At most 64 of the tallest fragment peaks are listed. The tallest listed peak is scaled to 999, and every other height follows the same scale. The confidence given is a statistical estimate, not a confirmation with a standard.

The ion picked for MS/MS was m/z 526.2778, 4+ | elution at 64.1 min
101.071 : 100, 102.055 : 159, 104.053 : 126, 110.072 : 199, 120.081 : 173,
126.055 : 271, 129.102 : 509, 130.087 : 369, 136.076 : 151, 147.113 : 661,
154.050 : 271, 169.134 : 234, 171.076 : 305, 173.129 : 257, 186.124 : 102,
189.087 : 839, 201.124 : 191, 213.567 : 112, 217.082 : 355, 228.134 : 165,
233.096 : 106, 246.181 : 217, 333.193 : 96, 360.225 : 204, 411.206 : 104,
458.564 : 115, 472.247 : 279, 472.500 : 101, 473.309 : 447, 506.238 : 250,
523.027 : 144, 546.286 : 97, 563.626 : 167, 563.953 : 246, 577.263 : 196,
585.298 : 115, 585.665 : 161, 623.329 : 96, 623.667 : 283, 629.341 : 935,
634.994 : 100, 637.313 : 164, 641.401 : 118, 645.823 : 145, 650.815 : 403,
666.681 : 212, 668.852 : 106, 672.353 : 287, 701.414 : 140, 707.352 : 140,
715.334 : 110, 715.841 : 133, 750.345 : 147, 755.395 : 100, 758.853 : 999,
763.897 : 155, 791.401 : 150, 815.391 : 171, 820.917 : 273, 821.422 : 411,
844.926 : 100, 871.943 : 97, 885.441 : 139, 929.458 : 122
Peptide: SEMARHLREYQDLLNVK (99%)
Modified residues: none | Calculated mass: 2101.0739 Da | Precursor error: +3.9 ppm | Share of listed intensity explained: 53% | Cleavages seen: 10 of 16 | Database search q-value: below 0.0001 | Source protein: Alpha-internexin (Ina, P46660) | Organism: Mus musculus
Interpreted peaks: 101.071 -> Q immonium | 102.055 -> E immonium | 104.053 -> M immonium | 110.072 -> H immonium | 129.102 -> y1-18 | 130.087 -> y1-17 | 136.076 -> Y immonium | 147.113 -> y1 | 189.087 -> a2 | 217.082 -> b2 | 228.134 -> internal-LN | 246.181 -> y2 | 360.225 -> y3 | 473.309 -> y4 | 506.238 -> b12^3 | 585.665 -> y14^3 | 629.341 -> y15^3 | 637.313 -> b10^2 | 672.353 -> y16^3 | 701.414 -> y6 | 750.345 -> b12-17^2 | 758.853 -> b12^2 | 815.391 -> b13^2 | 871.943 -> b14^2

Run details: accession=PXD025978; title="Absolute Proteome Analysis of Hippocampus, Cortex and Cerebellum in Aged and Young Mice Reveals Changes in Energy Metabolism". Sample species: Mus musculus. Recorded for this sample: strain: C57BL/10J; extract: SDS lysate, MED FASP LysC and trypsin digest. The peptides result from digestion with trypsin. Run on Q Exactive HF, fragmented with HCD.